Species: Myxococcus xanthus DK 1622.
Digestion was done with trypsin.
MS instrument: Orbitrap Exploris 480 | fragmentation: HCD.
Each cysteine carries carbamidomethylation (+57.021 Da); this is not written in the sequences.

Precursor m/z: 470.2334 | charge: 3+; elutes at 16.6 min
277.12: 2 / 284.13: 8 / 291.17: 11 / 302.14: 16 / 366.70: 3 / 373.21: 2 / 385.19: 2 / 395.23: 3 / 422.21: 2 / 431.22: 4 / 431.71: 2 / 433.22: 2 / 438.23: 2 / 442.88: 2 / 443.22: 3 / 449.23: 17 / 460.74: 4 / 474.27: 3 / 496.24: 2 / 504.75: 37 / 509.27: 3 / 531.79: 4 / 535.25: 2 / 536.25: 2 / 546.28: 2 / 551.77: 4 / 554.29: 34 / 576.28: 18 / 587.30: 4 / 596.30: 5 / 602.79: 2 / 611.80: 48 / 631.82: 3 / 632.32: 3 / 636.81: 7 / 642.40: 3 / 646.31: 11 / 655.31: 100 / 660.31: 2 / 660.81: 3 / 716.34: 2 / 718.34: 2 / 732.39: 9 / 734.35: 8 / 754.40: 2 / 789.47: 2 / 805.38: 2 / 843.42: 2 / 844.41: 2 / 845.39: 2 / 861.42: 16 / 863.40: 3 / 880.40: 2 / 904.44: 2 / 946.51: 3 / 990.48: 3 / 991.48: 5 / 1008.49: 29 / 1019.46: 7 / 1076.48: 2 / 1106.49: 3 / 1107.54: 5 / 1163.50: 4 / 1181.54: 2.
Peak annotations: 291.17: y_3; 422.21: y_4; 576.28: y_6; 732.39: y_7; 366.70: y_7++; 861.42: y_8; 431.22: y_8++; 1008.49: y_9; 504.75: y_9++; 554.29: y_10++; 611.80: y_11++; 655.31: y_12++; 302.14: b_3; 843.42: y_8-H2O; 844.41: y_8-NH3; 990.48: y_9-H2O; 991.48: y_9-NH3; 496.24: y_9-NH3++; 602.79: y_11-H2O++; 646.31: y_12-H2O++; 284.13: b_3-H2O; 277.12: internal FE; 433.22: internal FER
Match: VSDVFERPGMSGK
Chance of being right: 99%
Could also be: none in contention
Modified residues: none | Calculated mass: 1407.6816 Da | Precursor error: -2.3 ppm | Explained intensity: 73% | Bond coverage: 9 of 12 | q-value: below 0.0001 | Taxon: Myxococcus xanthus